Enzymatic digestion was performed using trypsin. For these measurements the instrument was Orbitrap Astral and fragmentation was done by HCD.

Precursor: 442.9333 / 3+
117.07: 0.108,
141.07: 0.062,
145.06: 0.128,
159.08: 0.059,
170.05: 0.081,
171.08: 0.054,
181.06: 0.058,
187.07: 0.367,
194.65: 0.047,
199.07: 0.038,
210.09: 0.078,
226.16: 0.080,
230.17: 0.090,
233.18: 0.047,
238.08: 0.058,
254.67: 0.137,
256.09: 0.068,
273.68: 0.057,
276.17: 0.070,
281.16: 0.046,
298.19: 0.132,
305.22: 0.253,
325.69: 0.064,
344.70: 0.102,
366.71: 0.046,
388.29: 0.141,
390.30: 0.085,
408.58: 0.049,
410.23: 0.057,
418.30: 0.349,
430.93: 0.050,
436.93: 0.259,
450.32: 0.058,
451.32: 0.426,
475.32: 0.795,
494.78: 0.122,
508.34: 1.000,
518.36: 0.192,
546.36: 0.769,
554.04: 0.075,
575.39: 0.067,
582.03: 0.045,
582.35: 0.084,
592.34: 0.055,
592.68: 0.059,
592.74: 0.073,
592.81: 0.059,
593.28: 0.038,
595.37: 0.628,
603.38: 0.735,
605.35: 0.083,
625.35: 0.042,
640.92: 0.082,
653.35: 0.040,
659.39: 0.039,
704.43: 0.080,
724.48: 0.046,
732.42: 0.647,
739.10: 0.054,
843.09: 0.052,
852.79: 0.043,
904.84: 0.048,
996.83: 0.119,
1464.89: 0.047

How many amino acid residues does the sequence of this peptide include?
It has 8 residues.

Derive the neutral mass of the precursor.
1325.778 Da, which is the difference m/z − 1.00728 multiplied by 3.

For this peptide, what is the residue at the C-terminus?
K (lysine).

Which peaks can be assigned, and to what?
y1 +K(tmtpro) at 451.32, y1(2+) at 226.16, y2 +G at 508.34, y2(2+) at 254.67, y3 +S at 595.37, y3(2+) at 298.19, b1 +(tmtpro)-L at 418.30, b2 +G at 475.32, b3 +A at 546.36, b4 +G at 603.38, b5 +E at 732.42, a1 at 390.30, a3 at 518.36, a5 at 704.43, precursor-18(3+) at 436.93, internal SG-28 at 117.07, internal SG at 145.06, internal GE-28 at 159.08, internal GE at 187.07, tag ion at 305.22

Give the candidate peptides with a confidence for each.
- (tmtpro)-LGAGESGK(tmtpro) (0.99)